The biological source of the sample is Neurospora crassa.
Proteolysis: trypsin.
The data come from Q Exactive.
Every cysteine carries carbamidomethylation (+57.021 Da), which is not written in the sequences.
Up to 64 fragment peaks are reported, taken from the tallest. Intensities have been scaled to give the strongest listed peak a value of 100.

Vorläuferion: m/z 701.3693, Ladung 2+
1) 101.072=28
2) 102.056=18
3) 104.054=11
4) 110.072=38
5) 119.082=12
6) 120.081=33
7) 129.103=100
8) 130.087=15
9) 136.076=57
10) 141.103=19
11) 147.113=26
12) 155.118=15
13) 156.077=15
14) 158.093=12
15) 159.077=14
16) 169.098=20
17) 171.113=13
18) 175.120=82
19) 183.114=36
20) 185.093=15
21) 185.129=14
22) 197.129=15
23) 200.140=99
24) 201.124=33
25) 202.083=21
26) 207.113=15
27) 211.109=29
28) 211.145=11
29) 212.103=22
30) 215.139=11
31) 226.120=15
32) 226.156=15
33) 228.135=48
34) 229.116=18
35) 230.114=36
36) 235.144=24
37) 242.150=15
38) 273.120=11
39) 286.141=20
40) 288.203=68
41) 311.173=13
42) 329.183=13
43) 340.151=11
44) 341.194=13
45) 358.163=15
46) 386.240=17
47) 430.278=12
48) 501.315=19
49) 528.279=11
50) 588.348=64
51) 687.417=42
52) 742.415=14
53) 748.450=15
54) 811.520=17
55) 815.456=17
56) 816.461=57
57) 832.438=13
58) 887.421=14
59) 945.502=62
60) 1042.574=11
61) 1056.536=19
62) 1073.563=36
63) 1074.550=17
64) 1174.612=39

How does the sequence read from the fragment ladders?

The precursor's neutral mass is 1400.724 Da, given m/z 701.3693 and charge 2+.

Here is the y series, read from the C-terminus and starting from water plus a proton (19.018):
y1 175.120: +156.102 = R
y(n) 430.278: +255.158 = a gap that could be R + V
y(n) 501.315: +71.037 = A
y(n) 588.348: +87.033 = S
y(n) 687.417: +99.069 = V
y(n) 816.461: +129.044 = E
y(n) 945.502: +129.041 = E
y(n) 1073.563: +128.061 = Q
y(n) 1174.612: +101.049 = T
MH+ - last y ion: 227.12 = a gap that could be A + R, or L/I + N, or Q + V

Start at 1.007 (a proton) and follow the b series from the N-terminus:
b2 228.135: +227.128 = a gap that could be A + R, or L/I + N, or Q + V
b3 329.183: +101.048 = T

Result: [227.128]TQEEVSA[255.158]R, incomplete where a mass is shown.

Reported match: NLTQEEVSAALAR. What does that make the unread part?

227.128 Da is NL, whose residues add up to 227.127.
255.158 Da is ALA, whose residues add up to 255.158.
Whole peptide: calculated 1400.726 Da, measured 1400.724.

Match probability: 99%
Fragment matches: 101.072: immonium Q; 102.056: immonium E; 158.093: y1-NH3; 175.120: y1; 200.140: a2; 211.109: b2-NH3; 212.103: internal-SAA-H2O; 228.135: b2; 230.114: internal-SAA; 311.173: b3-H2O; 329.183: b3; 340.151: internal-EEV-H2O; 358.163: internal-EEV; 430.278: y4; 501.315: y5; 528.279: y10-H2O(2+); 588.348: y6; 687.417: y7; 816.461: y8; 945.502: y9; 1056.536: y10-NH3; 1073.563: y10; 1174.612: y11